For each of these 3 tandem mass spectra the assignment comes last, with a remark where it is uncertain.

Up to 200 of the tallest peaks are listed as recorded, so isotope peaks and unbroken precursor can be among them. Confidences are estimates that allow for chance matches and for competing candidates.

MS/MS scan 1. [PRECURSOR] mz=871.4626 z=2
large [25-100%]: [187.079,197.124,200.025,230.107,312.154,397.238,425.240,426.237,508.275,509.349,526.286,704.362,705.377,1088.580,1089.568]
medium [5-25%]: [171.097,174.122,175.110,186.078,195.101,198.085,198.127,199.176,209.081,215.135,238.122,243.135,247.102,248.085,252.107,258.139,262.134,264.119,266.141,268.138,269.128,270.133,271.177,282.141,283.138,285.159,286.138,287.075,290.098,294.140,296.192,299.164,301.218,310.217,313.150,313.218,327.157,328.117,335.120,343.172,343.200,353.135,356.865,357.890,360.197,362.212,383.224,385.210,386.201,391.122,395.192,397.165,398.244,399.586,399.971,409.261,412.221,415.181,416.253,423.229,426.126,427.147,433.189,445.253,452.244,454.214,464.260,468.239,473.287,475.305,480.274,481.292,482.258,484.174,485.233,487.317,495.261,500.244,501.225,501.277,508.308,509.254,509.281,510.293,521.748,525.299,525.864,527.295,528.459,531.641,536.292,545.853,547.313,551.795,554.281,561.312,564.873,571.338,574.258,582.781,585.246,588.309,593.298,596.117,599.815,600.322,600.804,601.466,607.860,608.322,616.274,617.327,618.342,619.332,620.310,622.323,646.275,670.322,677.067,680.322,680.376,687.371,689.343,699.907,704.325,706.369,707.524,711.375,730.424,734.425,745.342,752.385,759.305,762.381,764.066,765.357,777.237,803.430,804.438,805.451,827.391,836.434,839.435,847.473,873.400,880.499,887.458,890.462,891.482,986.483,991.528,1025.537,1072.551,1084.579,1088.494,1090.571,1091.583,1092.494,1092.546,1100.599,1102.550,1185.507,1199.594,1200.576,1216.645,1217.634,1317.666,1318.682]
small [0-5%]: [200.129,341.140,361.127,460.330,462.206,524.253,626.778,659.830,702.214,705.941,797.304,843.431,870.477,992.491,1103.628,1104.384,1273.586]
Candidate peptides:
1. Q(deam)SVLTQPPSVSGSLGQR (prob. 40%)
2. QSVLTQPPSVSGSLGQR as its M+1 isotope (prob. 15%)
Peak annotations, taking the likeliest candidate: y3 = 360.197; y6 = 617.327; y7 = 704.362; y8 = 803.430; y9 = 890.462; y3-NH3 = 343.172; y8 iso1 = 804.438

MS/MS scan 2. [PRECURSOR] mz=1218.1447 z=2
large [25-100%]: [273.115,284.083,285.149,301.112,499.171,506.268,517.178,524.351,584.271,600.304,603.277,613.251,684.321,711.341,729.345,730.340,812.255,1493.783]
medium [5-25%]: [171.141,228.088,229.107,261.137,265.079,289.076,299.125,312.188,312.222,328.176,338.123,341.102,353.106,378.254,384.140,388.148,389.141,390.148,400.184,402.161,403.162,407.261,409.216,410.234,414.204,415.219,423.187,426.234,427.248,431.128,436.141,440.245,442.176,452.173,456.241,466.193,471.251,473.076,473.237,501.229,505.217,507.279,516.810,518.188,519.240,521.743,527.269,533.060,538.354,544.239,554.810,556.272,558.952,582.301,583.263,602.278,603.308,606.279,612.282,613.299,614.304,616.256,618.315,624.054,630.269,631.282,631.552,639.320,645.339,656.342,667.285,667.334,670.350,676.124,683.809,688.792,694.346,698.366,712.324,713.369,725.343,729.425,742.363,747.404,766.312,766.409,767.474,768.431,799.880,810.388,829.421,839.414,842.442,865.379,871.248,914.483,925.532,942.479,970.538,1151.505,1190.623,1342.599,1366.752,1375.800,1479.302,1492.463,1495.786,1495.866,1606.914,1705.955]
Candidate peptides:
1. ESGQDLVVLPLTITSDFIPSFR as its M+1 isotope (prob. 65%)
Peak annotations: y3 = 409.216; y4 = 506.268; y6 = 766.409; y13 = 1493.783; y13^2 = 747.404; y14 = 1606.914; y15 = 1705.955; b4 = 402.161; b5 = 517.178; b6 = 630.269; b7 = 729.345; b5-H2O = 499.171; b6-NH3 = 613.251; b7-H2O = 711.341; b7-NH3 = 712.324; b8-H2O = 810.388; a6 = 602.278; internal GQD = 301.112; internal PLT = 312.188; internal QDLV = 456.241; internal DFIP = 473.237; a6 iso1 = 603.277

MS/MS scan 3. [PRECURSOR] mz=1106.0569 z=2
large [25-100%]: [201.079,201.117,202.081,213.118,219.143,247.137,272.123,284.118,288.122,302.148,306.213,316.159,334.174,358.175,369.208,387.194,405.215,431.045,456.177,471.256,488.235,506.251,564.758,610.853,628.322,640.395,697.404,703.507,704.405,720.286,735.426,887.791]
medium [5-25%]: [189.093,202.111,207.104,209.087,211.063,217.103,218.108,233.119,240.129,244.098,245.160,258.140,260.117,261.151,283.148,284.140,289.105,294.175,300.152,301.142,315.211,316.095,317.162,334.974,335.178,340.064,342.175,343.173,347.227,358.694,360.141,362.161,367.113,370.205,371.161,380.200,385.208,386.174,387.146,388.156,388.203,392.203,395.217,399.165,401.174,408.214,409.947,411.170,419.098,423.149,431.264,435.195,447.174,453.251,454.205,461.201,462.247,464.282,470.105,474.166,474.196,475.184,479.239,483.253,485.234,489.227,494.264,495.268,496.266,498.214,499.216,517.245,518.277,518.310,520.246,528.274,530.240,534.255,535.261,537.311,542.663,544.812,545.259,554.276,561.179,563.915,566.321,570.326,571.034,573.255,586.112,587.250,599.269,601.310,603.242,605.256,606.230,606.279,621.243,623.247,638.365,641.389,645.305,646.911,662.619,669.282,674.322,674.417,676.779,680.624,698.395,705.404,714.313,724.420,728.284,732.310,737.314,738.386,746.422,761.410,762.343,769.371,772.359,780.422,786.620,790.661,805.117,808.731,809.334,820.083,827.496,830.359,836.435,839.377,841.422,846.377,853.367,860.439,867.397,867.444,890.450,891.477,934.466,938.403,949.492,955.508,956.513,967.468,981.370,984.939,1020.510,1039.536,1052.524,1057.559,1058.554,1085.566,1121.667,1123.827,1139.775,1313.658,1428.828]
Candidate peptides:
1. VFSAEADLSGITEEGPLM(ox)LSK as its M+1 isotope (prob. 55%)
Peak annotations: y3 = 347.227; y4 = 494.264; y6 = 704.405; y7 = 761.410; y8 = 890.450; b3 = 334.174; b4 = 405.215; b5 = 534.255; y9-CH4SO = 955.508; b3-H2O = 316.159; b3-H2O iso1 = 317.162; y4 iso1 = 495.268; b5 iso1 = 535.261; y6 iso1 = 705.404; y9-CH4SO iso1 = 956.513

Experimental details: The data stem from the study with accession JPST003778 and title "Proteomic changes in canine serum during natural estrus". Proteolysis: trypsin.